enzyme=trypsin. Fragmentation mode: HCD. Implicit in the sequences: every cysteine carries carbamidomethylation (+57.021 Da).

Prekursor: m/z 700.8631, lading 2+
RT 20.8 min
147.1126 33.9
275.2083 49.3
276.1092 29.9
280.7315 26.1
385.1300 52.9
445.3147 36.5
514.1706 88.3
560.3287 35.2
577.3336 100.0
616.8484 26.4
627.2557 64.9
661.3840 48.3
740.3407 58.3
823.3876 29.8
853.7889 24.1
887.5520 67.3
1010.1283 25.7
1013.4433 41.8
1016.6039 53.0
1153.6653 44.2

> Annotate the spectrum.
147.1126,y1
275.2083,y2
385.1300,b3
445.3147,y4
514.1706,b4
577.3336,y10²⁺
627.2557,b5
661.3840,y6
740.3407,b6
823.3876,b7-H2O
887.5520,y8
1013.4433,b9
1016.6039,y9
1153.6653,y10

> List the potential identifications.
SCHELITDGLKK, probability 99%

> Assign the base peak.
m/z 577.3336 is labelled y10²⁺, which refers to the last 10 residues (HELITDGLKK), charge 2+.

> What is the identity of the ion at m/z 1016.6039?
The identity of the m/z 1016.6039 peak is y9: the last 9 residues (ELITDGLKK), charge 1+.

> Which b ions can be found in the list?
b3, b4, b5, b6 and b9.

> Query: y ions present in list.
y1, y2, y4, y6, y8, y9 and y10.